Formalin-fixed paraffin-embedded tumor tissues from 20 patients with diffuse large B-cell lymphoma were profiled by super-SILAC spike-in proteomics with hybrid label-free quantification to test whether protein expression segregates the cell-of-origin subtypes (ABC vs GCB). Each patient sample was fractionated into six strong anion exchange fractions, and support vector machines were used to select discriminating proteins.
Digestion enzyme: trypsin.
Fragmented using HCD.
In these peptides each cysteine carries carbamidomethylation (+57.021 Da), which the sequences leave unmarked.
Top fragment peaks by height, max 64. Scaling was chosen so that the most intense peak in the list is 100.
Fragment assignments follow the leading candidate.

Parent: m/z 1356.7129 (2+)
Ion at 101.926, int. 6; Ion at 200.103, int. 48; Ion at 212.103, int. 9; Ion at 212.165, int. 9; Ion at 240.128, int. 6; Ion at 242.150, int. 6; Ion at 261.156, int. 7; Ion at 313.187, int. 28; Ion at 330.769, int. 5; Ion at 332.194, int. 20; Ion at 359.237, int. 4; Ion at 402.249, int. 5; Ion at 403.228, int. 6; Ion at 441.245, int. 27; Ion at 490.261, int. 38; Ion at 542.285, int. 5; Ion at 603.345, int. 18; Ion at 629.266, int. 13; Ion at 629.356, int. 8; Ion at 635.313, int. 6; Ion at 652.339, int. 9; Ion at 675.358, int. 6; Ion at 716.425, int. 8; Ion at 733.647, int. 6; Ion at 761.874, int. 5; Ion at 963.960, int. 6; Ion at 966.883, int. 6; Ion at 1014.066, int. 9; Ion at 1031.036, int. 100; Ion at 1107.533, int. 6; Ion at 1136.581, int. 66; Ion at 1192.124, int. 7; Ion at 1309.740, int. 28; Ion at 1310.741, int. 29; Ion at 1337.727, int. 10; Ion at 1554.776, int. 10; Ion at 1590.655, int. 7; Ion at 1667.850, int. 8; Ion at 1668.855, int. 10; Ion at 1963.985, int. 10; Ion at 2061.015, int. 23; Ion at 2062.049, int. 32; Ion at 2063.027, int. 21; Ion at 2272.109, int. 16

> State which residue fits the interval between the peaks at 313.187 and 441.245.
The distance between the peaks is 128.058, which fits the residue mass of glutamine (Q), 128.059.

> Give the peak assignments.
261.156  y3 +GGK
332.194  y4 +A
403.228  y5 +A
490.261  y6 +S
603.345  y7 +I
716.425  y8 +L
1554.776  y15
1667.850  y16 +L
1963.985  y19 +PAQ
1031.036  y20^2 +P
1136.581  y22^2 +PN
200.103  b2 +AQ
313.187  b3 +L
441.245  b4 +Q
652.339  b6 +PN
635.313  b6-NH3
212.103  int. PN
242.150  int. QL
1668.855  y16 isotope

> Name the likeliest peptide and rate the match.
AQLQPNPPAQLANYEFDVLISAAGGK (firm)

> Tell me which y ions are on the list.
y3, y4, y5, y6, y7, y8, y15, y16, y19, y20 and y22.

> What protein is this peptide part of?
[F-actin]-monooxygenase MICAL1 (MICAL1, Q8TDZ2), residues 196 to 221.

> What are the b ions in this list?
b2, b3, b4 and b6.

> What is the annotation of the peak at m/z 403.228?
The ion y5 accounts for m/z 403.228: the last 5 residues (AAGGK), charge 1+.